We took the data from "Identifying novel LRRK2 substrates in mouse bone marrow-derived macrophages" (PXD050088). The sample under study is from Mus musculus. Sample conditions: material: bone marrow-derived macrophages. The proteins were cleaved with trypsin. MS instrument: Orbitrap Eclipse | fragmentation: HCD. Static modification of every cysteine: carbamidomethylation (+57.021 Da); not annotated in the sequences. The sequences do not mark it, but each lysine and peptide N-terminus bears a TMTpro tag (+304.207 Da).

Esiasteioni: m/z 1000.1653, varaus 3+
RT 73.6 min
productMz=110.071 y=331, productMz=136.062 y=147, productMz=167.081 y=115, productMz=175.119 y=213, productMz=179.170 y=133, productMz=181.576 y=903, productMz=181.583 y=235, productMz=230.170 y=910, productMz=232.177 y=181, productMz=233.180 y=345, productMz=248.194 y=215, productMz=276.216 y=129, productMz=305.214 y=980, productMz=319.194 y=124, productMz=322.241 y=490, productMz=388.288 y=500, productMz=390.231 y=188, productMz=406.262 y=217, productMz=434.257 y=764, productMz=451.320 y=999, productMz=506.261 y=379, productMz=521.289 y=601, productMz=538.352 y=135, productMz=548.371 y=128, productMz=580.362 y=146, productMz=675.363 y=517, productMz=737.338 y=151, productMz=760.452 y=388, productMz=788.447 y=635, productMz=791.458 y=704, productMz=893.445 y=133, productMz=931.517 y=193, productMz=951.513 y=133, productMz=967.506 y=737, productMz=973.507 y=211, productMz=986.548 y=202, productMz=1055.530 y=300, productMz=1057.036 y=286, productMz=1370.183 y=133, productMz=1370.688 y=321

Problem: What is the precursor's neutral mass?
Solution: 2997.474 Da; that is (m/z − 1.00728) times 3.

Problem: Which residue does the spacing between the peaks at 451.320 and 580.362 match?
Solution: Spacing 129.042 -> glutamate (E), residue mass 129.043.

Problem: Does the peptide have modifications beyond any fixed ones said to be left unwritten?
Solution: Modified: yes (phosphorylation on S17).

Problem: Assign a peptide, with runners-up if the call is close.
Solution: ESPGIPTPCQREEAIAS(ph)PNEK
Certainty: near certain

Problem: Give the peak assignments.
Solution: 305.214: cleaved tag; 406.262: a1; 434.257: b1; 451.320: y1; 521.289: b2; 580.362: y2; 675.363: b4; 760.452: a5; 788.447: b5; 791.458: y4; 893.445: b13(2+); 931.517: y6-H3PO4; 967.506: p-H3PO4(3+); 986.548: b7; 1055.530: b17-H3PO4(2+); 1057.036: y16-H3PO4(2+)